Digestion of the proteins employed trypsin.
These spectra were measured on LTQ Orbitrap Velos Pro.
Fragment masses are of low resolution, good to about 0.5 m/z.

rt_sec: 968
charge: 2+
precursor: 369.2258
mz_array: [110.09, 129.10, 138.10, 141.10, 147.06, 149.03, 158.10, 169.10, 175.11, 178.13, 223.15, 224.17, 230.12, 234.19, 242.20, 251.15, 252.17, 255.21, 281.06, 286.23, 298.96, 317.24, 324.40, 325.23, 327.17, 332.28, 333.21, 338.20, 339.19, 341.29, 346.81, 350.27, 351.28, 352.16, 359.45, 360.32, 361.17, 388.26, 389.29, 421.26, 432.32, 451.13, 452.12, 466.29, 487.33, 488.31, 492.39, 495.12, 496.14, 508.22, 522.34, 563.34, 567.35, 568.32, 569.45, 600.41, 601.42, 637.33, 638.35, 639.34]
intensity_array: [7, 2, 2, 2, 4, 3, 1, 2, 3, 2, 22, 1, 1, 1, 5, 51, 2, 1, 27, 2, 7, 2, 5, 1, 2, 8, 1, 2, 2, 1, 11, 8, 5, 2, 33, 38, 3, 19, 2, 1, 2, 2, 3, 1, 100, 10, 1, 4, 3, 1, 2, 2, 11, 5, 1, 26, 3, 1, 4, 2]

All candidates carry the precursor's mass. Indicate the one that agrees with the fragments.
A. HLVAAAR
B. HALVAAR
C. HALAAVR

A

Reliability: very strong
Fragment assignments: y1+ (175.11), a2+ (223.15), b2+ (251.15), b3-H2O+ (332.28), b3+ (350.27), p-H2O++ (360.32), y4+ (388.26), y4+ M+1 (389.29), y5+ (487.33), y5+ M+1 (488.31), b6+ (563.34), y6+ (600.41), y6+ M+1 (601.42)